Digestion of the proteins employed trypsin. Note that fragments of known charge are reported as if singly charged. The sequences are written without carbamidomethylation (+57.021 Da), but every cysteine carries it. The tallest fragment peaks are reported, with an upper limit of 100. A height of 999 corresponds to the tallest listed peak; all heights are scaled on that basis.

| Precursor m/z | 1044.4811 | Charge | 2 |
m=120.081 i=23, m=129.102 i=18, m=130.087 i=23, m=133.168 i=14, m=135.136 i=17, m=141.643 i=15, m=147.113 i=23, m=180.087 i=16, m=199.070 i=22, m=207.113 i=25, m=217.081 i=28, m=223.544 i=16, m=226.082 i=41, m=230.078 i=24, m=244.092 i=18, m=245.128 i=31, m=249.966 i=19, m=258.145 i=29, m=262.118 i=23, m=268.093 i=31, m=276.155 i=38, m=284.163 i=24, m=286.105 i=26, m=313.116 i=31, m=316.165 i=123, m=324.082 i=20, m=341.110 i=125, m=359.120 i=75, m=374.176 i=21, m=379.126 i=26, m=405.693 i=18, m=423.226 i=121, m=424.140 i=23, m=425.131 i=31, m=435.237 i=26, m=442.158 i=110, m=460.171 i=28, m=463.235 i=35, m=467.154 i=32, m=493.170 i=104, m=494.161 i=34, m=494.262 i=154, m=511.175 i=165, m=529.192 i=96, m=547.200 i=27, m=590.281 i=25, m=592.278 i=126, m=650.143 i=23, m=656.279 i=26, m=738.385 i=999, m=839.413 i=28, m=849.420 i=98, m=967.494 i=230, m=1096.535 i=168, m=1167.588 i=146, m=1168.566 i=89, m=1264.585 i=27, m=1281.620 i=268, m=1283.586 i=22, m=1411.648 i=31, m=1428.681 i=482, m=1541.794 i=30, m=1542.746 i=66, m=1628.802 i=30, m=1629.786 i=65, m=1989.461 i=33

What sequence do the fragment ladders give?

The neutral mass is 2086.948 Da for the 2+ precursor at m/z 1044.4811.

Stepping through the y ions from the C-terminus, beginning from water plus a proton (19.018):
y1 147.113: +128.095 = K
y2 276.155: +129.042 = E
y3 423.226: +147.071 = F
y4 494.262: +71.036 = A
y6 738.385: +244.123 = a gap that could be F + P, or L/I + M
y8 967.494: +229.109 = a gap that could be Q + T
y9 1096.535: +129.041 = E
y10 1167.588: +71.053 = A
y11 1281.620: +114.032 = N
y12 1428.681: +147.061 = F
y14 1628.802: +200.121 = a gap that could be L/I + S, or T + V
MH+ minus the last y ion: 459.15 = a gap that this step does not resolve

Starting from a proton (1.007), the b series reads from the N-terminus:
b2 244.092: +243.085 = a gap that could be D + Q, or E + N, or G + W
b3 359.120: +115.028 = D
b4 460.171: +101.051 = T
b5 547.200: +87.029 = S

b 547.200 plus y 1428.681 differs from the neutral mass plus two protons by 113.08 = L/I

Combined: (243.085 Da)DTSLFNAE(229.109 Da)(244.123 Da)AFEK. These steps give only the mass of each gap. Leu and Ile weigh the same, so both are written L.

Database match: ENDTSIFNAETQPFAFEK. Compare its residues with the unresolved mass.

EN weighs 243.086, for the gap of 243.085.
TQ weighs 229.106, for the gap of 229.109.
PF weighs 244.121, for the gap of 244.123.
Whole peptide: calculated 2086.948 Da, measured 2086.948.

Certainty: firm
Annotation:
y1	147.113
y2	276.155
y3	423.226
y4	494.262
y6	738.385
y8	967.494
y9	1096.535
y10	1167.588
y11	1281.620
y12	1428.681
y14	1628.802
b2	244.092
b3	359.120
b4	460.171
b5	547.200
y1-H2O	129.102
y1-NH3	130.087
y2-H2O	258.145
y7-NH3	849.420
y11-NH3	1264.585
y12-NH3	1411.648
b2-H2O	226.082
b3-H2O	341.110
b4-H2O	442.158
b5-H2O	529.192
DT-H2O internal	199.070
DT internal	217.081
ND internal	230.078
PF internal	245.128
FN internal	262.118
PFA internal	316.165
PFAF internal	463.235
PFAFE internal	592.278
imm(F)	120.081